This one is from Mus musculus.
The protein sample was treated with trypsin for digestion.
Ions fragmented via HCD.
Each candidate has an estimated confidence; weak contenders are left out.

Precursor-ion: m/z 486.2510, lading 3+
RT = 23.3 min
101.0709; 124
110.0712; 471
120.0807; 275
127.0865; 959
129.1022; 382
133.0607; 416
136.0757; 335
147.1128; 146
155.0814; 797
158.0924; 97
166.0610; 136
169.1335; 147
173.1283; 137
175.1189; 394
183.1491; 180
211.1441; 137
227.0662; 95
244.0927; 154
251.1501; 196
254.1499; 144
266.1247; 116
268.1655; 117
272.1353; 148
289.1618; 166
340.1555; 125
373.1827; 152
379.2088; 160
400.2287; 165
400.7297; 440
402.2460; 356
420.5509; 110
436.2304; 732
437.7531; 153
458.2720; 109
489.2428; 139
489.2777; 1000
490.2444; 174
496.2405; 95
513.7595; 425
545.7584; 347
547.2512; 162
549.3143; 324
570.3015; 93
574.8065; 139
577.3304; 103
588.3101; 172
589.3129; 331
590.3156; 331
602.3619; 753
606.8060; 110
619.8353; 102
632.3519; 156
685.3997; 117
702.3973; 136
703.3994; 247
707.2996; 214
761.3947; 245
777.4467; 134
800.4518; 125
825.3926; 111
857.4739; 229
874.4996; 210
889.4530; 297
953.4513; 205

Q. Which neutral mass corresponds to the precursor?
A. 1455.731 Da, the result of (m/z minus 1.00728) times 3.

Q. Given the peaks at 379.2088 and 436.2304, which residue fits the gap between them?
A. The difference is 57.0216, which corresponds to glycine (G), residue mass 57.0215.

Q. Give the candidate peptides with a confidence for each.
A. GPVIHQEM(+15.99)IGGFR
P(correct): 99%

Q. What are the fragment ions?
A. 101.0709 -> Imm-Q, 110.0712 -> Imm-H, 120.0807 -> Imm-F, 127.0865 -> a2, 155.0814 -> b2, 158.0924 -> y1-NH3, 175.1189 -> y1, 254.1499 -> b3, 379.2088 -> y3, 436.2304 -> y4, 513.7595 -> y9-CH4SO^2, 545.7584 -> y9^2, 549.3143 -> y5, 632.3519 -> b6, 761.3947 -> b7, 825.3926 -> y7, 889.4530 -> y8-CH4SO, 953.4513 -> y8

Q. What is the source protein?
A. Complement C3 (C3, P01027), residues 1122 to 1134 (other genes whose proteins hold it: 1).